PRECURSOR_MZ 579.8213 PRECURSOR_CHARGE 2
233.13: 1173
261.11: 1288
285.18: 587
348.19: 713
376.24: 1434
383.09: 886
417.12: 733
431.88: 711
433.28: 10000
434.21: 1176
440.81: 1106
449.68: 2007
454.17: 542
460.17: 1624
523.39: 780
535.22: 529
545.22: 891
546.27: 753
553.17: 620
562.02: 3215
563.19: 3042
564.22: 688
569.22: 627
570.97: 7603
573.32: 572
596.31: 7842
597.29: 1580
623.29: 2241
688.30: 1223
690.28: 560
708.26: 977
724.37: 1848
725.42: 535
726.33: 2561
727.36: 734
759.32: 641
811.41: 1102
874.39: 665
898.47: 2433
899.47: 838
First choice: LFSSQYGK[TMT6plex]
Confidence: high
Molecular formula: C51[13C]4H84N11[15N]O15
Monoisotopic mass: 1157.6284 Da
Precursor mass error: -0.3 ppm
Intensity explained: 72%
Bonds covered: 7 of 7
Observed mass: 1157.628 Da
Residues the ladder does not order: none
Interpreted peaks:
y2 433.28
y3 596.31
parent-H2O^2+ 570.97
b6 726.33
y6 898.47
y6^2+ 449.68
y4 724.37
y3 13C 597.29
y1 376.24
b2 261.11
y2 13C 434.21
a2 233.13
y6-H2O^2+ 440.81
y5 811.41
b6-H2O 708.26
b5-H2O 545.22
y6 13C 899.47
y7^2+ 523.39
b6 13C 727.36
b4-H2O 417.12
b3 348.19
y4 13C 725.42
a5 535.22

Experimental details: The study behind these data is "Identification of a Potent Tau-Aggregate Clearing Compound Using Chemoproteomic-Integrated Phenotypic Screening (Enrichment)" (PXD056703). organism=Homo sapiens. Conditions of this sample: strain: SH-SY5Y; material: cell lysate; extract: streptavidin enrichment of probe-labelled proteins. Peptides were produced with trypsin as the protease. Precursors were fragmented using CID; instrument: Orbitrap Fusion Lumos. Expect fragment mass errors of up to 0.5 m/z.